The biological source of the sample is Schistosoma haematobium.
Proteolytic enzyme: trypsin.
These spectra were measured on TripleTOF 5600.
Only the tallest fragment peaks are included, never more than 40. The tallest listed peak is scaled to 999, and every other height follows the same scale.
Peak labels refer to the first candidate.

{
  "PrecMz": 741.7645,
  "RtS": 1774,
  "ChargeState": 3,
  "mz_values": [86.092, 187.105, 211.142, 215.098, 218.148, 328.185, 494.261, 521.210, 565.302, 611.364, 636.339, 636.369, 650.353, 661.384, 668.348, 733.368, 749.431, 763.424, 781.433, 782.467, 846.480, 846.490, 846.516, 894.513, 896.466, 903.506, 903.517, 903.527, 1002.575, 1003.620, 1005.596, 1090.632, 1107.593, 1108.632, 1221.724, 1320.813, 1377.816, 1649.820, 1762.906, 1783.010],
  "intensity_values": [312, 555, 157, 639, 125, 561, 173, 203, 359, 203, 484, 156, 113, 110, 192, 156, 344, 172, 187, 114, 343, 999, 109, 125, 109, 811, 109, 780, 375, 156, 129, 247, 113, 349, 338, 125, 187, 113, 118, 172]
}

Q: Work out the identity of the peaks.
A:
218.148 → y_2 +AK
494.261 → y_4 +EF
565.302 → y_5 +A
636.339 → y_6 +A
749.431 → y_7 +L
846.480 → y_8 +P
903.506 → y_9 +G
1002.575 → y_10 +V
1783.010 → y_17
328.185 → b_3 +DVL
187.105 → a_2

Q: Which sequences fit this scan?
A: DVLLSTQHTLLVGPLAAEFAK (confidence 99%)

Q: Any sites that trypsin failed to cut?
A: Zero.

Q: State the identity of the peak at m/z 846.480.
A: Peak m/z 846.480 -> y_8: the last 8 residues (PLAAEFAK), charge 1+.

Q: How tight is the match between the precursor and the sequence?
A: The error is +18.2 ppm relative to the theoretical m/z of 741.7510.